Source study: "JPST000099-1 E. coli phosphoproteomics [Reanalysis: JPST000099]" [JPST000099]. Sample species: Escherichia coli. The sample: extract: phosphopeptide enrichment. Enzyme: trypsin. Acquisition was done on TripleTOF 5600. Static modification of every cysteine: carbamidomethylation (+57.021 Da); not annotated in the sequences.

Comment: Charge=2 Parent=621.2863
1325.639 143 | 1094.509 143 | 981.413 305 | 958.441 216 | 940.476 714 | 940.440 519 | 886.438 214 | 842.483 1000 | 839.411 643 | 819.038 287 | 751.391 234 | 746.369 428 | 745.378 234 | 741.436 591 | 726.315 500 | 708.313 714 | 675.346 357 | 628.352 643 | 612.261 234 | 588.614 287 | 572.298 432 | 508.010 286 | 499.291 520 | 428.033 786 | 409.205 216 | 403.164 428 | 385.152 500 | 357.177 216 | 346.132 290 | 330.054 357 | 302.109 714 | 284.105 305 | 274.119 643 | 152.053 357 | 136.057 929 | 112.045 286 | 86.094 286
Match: DWTIEQIT[Phospho]R
Confidence in the match: 0.99
PTMs: phosphorylation on T8 | Calculated mass: 1240.5489 Da | Mass error: +7.3 ppm | Explained intensity: 54% | Backbone bonds with an ion: 4 of 8 | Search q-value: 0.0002 | Protein: Tryptophanase (tnaA, Q8XB34) | Position in protein: 247-255 | Residues the ladder does not order: D1-W2, E5-I7, T8-R9
Fragment annotation:
mz,ion
86.094,imm(L/I)
274.119,a2
284.105,b2-H2O
302.109,b2
385.152,b3-H2O
403.164,b3
499.291,y4-H3PO4
572.298,parent-H3PO4++
628.352,y5-H3PO4
708.313,y5-H2O
726.315,y5
741.436,y6-H3PO4
839.411,y6
842.483,y7-H3PO4
886.438,b7
940.440,y7